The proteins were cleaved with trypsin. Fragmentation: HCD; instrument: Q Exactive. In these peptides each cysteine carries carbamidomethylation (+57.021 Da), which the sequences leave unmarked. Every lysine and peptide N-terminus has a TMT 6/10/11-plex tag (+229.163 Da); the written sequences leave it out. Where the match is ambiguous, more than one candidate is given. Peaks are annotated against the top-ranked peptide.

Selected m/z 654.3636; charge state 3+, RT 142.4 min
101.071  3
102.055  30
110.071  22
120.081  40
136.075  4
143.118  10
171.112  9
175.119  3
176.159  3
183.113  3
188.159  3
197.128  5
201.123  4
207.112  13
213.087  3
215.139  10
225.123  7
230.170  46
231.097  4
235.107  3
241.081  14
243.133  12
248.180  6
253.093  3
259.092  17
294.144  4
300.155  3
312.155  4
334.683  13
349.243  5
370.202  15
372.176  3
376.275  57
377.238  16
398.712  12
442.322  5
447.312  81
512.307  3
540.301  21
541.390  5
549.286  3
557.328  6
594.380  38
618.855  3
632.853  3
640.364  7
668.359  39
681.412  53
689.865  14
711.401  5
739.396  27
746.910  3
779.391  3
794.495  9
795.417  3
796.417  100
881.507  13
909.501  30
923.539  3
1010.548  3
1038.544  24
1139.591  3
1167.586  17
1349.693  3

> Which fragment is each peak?
101.071 imm Q; 102.055 imm E; 120.081 imm F; 136.075 imm Y; 143.118 internal GL-CO; 171.112 internal GL; 183.113 internal LS-H2O; 201.123 internal LS; 207.112 internal SF-CO; 215.139 internal LE-CO; 225.123 internal LE-H2O; 230.170 whole tag; 231.097 internal EE-CO; 235.107 internal SF; 241.081 internal EE-H2O; 243.133 internal LE; 259.092 internal EE; 300.155 internal GLE; 349.243 a1; 372.176 internal LEE; 376.275 y1; 377.238 b1; 447.312 y2; 512.307 a2; 540.301 b2; 594.380 y3; 640.364 a3; 668.359 b3; 681.412 y4; 711.401 y11++; 739.396 b4; 779.391 b5-NH3; 794.495 y5; 796.417 b5; 881.507 a6; 909.501 b6; 923.539 y6; 1010.548 a7; 1038.544 b7; 1139.591 a8; 1167.586 b8; 1349.693 b10-H2O

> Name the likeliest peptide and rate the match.
FYQAGLEELSFAK
Certainty: confident
Other candidates: none